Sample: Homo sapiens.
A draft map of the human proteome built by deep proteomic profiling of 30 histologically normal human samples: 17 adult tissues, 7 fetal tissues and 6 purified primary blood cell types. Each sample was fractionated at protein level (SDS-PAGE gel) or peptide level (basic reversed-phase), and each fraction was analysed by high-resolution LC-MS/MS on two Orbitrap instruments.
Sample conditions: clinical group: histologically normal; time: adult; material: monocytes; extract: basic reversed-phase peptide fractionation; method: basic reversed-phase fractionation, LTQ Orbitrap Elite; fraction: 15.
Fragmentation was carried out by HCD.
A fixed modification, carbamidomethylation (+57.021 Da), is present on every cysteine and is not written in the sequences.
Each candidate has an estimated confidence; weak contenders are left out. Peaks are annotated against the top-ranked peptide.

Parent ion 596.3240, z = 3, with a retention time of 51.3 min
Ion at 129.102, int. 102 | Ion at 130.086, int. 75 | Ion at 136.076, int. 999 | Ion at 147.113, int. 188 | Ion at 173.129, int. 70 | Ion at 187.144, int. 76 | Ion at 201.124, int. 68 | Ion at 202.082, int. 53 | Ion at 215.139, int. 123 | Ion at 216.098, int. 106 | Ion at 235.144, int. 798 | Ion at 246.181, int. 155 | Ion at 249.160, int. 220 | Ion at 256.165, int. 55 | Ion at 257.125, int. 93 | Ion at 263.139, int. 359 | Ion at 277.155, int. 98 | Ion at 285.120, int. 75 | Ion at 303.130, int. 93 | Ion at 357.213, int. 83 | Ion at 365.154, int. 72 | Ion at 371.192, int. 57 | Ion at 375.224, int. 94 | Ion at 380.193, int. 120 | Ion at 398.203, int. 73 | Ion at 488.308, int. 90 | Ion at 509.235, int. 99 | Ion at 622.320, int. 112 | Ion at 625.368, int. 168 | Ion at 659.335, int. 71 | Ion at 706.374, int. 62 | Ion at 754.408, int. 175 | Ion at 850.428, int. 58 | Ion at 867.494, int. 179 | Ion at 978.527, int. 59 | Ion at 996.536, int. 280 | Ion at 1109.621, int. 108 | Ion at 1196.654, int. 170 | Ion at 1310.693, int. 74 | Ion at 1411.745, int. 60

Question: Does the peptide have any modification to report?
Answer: None.

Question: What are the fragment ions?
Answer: 147.113 -> y1, 246.181 -> y2, 375.224 -> y3, 488.308 -> y4, 625.368 -> y5, 754.408 -> y6, 867.494 -> y7, 996.536 -> y8, 1109.621 -> y9, 1196.654 -> y10, 1310.693 -> y11, 1411.745 -> y12, 706.374 -> y12^2+, 263.139 -> b2, 129.102 -> y1-H2O, 130.086 -> y1-NH3, 357.213 -> y3-H2O, 978.527 -> y8-H2O, 235.144 -> a2, 173.129 -> internal-SL-CO, 187.144 -> internal-LT-CO, 201.124 -> internal-SL, 202.082 -> internal-NS, 215.139 -> internal-LT, 216.098 -> internal-TN, 249.160 -> internal-YL-CO, 277.155 -> internal-YL, 285.120 -> internal-TNS-H2O, 303.130 -> internal-TNS, 380.193 -> internal-LEH, 509.235 -> internal-ELEH, 136.076 -> imm. Y

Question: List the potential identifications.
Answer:
#1 VYLTNSLELEHIEVK, 99%

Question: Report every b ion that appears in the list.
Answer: b2.

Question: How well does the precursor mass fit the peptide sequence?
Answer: Against the calculated m/z of 596.3244, the error is -0.6 ppm.